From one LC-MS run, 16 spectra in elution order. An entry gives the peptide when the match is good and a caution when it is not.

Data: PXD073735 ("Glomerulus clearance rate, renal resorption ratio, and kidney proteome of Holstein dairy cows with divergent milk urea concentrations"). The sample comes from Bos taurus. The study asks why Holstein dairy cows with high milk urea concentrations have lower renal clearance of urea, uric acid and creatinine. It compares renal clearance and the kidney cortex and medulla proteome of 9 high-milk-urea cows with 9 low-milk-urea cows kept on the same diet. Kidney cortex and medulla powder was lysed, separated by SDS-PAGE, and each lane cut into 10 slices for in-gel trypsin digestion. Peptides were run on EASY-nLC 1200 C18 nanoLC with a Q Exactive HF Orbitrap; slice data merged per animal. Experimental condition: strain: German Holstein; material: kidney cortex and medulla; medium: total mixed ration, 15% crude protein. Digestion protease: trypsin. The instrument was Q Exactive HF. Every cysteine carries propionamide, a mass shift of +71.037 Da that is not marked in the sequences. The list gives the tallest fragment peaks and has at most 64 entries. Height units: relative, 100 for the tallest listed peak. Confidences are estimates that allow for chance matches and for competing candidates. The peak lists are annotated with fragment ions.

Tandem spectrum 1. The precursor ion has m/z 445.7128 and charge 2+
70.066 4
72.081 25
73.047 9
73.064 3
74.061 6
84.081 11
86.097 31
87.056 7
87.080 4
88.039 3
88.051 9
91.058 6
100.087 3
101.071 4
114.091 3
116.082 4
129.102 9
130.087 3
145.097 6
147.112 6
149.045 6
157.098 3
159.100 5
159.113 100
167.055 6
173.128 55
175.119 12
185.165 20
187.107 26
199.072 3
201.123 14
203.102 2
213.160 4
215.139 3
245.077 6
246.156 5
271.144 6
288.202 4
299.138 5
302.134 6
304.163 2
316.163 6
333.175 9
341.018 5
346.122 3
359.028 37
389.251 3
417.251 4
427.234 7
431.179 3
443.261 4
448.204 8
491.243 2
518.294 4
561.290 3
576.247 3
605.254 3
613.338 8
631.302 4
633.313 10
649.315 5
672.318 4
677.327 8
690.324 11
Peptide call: none found

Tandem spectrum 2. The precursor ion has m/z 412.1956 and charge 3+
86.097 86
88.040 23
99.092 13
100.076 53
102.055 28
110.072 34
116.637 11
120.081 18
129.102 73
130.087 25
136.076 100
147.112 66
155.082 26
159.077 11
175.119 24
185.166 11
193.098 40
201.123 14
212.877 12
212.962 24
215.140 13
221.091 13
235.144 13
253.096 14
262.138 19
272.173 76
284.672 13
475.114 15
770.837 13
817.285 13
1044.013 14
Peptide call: unknown

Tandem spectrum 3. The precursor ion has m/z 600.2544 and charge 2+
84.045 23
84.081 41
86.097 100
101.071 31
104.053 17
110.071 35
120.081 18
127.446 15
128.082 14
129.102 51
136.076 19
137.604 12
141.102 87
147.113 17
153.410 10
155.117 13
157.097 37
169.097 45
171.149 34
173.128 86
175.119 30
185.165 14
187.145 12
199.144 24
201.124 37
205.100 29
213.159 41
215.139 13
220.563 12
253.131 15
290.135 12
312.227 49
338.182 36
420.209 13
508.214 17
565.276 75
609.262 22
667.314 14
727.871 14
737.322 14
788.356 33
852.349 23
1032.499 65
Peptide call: unknown

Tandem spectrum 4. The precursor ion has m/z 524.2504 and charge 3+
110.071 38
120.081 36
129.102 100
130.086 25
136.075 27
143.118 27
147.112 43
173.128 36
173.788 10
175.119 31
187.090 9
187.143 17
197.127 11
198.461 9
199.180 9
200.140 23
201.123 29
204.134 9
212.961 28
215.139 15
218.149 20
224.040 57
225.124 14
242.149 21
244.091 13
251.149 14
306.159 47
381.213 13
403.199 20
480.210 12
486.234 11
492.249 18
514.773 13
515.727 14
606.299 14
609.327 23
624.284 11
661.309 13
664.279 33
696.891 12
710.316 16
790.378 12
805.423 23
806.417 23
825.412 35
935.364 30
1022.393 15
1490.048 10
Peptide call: unassigned

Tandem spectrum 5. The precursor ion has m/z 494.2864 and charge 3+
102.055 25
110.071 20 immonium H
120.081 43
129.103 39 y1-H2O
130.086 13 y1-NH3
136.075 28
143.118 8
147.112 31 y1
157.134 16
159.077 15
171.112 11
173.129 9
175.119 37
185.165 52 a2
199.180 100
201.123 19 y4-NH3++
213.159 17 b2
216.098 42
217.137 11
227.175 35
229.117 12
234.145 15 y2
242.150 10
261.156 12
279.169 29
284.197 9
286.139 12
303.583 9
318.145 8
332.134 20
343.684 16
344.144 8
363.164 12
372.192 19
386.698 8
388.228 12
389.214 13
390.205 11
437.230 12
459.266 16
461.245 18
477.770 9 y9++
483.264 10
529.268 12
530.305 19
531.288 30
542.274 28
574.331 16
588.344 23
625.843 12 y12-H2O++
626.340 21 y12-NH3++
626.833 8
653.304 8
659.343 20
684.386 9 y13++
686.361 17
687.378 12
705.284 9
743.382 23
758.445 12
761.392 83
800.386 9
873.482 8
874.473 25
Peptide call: LVQSVHQSLAALSK - about even

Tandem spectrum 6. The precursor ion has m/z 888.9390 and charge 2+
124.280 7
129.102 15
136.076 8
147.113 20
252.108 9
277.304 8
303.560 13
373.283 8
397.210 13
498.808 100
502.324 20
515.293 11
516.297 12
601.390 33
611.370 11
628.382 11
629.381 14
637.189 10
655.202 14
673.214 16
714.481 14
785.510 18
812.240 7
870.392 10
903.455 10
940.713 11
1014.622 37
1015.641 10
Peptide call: unknown

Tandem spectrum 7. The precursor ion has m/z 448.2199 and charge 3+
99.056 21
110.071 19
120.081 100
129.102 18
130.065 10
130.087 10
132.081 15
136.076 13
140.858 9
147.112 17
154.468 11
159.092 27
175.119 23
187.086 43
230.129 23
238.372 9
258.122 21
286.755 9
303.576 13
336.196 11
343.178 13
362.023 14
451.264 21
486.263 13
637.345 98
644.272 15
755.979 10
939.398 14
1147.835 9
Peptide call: unknown

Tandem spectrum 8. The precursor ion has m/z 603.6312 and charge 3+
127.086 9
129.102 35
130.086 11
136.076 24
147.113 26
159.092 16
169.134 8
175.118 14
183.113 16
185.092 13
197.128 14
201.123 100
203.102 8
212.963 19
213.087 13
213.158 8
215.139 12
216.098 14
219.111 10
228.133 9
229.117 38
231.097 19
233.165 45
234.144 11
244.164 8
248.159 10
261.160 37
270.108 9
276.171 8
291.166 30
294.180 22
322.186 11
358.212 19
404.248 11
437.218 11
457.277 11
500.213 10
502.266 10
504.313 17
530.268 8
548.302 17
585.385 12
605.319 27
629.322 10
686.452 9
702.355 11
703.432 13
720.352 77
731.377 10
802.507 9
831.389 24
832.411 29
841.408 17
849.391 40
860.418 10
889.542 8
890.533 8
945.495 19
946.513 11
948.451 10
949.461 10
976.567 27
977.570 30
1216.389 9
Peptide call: no peptide assigned

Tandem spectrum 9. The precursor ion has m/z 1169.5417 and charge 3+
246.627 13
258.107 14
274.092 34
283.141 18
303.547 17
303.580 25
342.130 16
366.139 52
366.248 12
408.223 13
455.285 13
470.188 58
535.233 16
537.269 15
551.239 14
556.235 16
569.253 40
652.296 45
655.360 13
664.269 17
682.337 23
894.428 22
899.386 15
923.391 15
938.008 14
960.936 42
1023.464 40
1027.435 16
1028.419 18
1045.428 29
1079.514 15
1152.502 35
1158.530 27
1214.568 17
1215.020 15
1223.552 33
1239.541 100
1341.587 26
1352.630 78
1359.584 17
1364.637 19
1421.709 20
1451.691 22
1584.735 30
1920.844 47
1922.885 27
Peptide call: not identified

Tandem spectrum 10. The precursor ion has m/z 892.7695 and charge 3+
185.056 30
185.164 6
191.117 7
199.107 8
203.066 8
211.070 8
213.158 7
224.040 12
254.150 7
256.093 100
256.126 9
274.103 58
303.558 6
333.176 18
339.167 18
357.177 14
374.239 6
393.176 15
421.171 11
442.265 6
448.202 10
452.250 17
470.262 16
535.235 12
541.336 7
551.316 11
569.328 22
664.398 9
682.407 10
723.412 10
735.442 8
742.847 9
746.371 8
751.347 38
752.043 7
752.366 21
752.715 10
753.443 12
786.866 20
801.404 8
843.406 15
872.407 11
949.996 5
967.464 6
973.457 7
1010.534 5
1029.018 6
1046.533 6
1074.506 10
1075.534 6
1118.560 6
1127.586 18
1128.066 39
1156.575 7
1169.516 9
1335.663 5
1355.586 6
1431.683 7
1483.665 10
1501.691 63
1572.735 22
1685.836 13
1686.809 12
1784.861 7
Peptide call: unassigned

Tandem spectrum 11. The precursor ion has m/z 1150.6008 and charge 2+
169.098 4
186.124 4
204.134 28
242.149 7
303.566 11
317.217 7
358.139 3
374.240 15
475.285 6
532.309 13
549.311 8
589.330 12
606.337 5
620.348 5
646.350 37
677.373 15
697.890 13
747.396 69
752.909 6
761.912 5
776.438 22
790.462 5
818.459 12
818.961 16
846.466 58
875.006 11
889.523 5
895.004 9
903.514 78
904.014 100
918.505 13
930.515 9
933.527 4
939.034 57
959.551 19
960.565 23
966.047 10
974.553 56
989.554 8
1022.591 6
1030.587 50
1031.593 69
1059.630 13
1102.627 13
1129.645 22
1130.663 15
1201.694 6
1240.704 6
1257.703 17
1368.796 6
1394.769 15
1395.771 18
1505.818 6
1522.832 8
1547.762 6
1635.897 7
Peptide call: unassigned

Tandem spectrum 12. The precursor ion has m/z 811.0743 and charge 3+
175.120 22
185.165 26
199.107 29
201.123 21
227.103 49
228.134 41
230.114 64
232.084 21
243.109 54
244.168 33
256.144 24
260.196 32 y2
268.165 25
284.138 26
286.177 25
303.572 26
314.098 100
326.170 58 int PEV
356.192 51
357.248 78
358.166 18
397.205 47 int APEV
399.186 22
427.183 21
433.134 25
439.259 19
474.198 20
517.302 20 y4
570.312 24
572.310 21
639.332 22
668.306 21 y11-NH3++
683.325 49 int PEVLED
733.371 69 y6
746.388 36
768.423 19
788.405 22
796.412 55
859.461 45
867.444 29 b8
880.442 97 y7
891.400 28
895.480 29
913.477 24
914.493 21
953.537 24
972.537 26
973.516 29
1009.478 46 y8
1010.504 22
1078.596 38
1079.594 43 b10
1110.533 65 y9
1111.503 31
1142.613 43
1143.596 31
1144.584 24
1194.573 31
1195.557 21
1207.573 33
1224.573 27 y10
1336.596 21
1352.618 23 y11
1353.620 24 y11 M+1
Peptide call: LAPEVLEDLVQNTEFSEQELK - highly likely
Formula: C107H171N25O39; Calculated monoisotopic mass: 2430.2166 Da; Share of listed intensity explained: 29%; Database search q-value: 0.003; Order not shown by the fragments: L1-D8, L9-V10, S16-E17, Q18-E19, L20-K21

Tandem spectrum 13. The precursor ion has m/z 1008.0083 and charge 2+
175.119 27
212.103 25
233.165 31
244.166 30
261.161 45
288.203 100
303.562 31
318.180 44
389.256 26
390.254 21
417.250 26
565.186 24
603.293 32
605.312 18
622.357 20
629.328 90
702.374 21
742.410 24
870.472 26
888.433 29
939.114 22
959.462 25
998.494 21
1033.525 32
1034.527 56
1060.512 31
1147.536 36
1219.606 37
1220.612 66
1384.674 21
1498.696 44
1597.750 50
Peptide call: no reliable match

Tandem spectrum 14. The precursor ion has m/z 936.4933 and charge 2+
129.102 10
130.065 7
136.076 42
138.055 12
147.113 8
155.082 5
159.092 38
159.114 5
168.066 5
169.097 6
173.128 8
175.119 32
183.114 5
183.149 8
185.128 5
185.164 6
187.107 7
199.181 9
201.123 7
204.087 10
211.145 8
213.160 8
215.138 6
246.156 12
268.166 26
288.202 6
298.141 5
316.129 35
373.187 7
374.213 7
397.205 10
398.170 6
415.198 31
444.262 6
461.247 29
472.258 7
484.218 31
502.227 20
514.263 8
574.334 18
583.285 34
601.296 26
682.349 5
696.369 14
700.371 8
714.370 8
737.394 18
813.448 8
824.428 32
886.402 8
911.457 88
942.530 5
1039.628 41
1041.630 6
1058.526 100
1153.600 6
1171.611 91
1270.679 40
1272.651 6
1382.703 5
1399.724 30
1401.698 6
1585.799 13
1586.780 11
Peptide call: unknown

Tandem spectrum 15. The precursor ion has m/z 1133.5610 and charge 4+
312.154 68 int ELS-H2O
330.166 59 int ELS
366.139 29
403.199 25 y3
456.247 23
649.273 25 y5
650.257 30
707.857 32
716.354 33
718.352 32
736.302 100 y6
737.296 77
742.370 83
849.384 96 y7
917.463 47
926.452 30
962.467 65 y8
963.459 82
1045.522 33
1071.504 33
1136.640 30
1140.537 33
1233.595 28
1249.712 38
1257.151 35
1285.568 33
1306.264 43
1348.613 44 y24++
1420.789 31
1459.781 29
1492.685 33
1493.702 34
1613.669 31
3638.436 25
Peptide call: VDLLRQDVEFTKMLFDAELSQMQQSVTDTTVILSMDNNR - about even

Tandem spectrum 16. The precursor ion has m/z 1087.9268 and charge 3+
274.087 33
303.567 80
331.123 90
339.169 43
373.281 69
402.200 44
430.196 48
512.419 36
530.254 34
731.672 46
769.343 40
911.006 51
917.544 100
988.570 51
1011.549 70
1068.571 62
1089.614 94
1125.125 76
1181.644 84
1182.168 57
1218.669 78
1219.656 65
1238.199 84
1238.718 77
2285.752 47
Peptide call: unidentified